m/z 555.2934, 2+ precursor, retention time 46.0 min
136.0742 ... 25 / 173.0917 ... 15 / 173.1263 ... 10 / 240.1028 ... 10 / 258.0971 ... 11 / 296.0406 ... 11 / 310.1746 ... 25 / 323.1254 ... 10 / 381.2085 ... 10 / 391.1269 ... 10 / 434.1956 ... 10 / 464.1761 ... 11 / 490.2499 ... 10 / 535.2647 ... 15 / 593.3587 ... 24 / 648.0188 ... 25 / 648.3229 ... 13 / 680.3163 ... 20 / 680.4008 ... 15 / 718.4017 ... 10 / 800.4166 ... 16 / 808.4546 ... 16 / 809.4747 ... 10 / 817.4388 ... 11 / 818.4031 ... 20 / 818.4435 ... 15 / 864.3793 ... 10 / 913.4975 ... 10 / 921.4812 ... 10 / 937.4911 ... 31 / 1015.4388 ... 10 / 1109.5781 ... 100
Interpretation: TAEQSLVAYK
Confidence: 99%
Modifications: none
Monoisotopic mass: 1108.5764 Da
Explained intensity: 50%
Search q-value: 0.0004
Organism: Fasciola hepatica
Observed mass: 1108.572 Da
Residues the ladder does not order: T1-A2, L6-V7, Y9-K10
Assigned peaks: 310.17 y2 | 381.21 y3 | 593.36 y5 | 680.40 y6 | 808.45 y7 | 937.49 y8 | 173.09 b2 | 800.42 b8 | 1109.58 parent | 136.07 immonium Y

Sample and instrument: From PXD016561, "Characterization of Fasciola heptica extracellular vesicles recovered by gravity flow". Source species: Fasciola hepatica. Recorded for this sample: material: extracellular vesicles from excretory-secretory products; time: adult stage, 5 h culture; extract: gravity flow dialysis isolation. The enzyme used for digestion was trypsin.